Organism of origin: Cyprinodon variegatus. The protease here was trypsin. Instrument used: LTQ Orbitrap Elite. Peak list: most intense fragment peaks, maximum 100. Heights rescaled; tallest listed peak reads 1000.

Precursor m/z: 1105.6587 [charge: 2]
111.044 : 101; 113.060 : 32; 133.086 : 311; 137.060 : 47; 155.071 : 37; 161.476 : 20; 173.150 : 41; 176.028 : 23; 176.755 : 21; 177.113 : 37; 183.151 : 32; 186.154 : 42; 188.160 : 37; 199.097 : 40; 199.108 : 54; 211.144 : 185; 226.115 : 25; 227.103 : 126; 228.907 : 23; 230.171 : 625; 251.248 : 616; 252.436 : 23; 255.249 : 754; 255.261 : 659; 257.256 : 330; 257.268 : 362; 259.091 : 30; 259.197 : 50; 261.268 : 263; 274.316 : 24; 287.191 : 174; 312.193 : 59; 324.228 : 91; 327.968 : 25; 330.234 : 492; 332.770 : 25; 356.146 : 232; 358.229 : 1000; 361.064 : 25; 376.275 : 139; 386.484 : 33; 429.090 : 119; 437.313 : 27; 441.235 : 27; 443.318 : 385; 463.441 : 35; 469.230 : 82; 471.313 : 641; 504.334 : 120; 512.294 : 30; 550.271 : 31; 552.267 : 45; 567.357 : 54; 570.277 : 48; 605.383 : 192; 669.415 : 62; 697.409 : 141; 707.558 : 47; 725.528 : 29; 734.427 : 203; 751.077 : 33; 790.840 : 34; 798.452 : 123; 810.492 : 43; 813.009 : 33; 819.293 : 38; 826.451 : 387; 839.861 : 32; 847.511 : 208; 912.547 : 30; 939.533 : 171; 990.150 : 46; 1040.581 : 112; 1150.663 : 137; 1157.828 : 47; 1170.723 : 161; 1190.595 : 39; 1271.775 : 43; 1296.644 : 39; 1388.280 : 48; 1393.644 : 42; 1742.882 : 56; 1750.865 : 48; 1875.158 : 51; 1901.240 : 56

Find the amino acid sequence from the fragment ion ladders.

Precursor m/z 1105.6587 at 2+ works out to 2209.303 Da neutral mass.

y ladder from the C-terminus, baseline water + proton = 19.018:
y1 376.275: +357.257 = K(+229.16)
y2 504.334: +128.059 = Q
y3 605.383: +101.049 = T
y4 734.427: +129.044 = E
y5 847.511: +113.084 = L/I
y? 1170.723: +323.212 = an open gap
y? 1271.775: +101.052 = T
Delta (MH+ - last y): 938.54 = an open gap

The b series goes from the N-terminus, and its starting value is a proton (1.007):
b1 287.191: +286.184 = G with the terminal +229.16
b2 358.229: +71.038 = A
b3 471.313: +113.084 = L/I
b5 697.409: +226.096 = a gap, perhaps E + P
b6 826.451: +129.042 = E
b7 939.533: +113.082 = L/I
b8 1040.581: +101.048 = T

Reading, N- to C-terminus: (tmt)-GAL{226.096}ELT{323.212}LETQK(tmt) (unresolved stretches are given as masses). Leu and Ile weigh the same, so both are written L.

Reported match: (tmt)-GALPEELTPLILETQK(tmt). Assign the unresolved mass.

Gap 226.096 -> PE (226.095)
Gap 323.212 -> PLI (323.221)
Calculated mass 2209.298 Da; observed 2209.303 Da.

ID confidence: almost certain, 99%
Matched peaks:
230.171	whole tag
259.197	a1+
287.191	b1+
312.193	internal-LTP
324.228	internal-PLI
330.234	a2+
356.146	internal-PEE
358.229	b2+
376.275	y1+
437.313	internal-PLIL
441.235	internal-ELTP
443.318	a3+
469.230	internal-LPEE
471.313	b3+
504.334	y2+
570.277	internal-PEELT
605.383	y3+
669.415	a5+
697.409	b5+
734.427	y4+
798.452	a6+
826.451	b6+
847.511	y5+
939.533	b7+
1040.581	b8+
1170.723	y8+
1271.775	y9+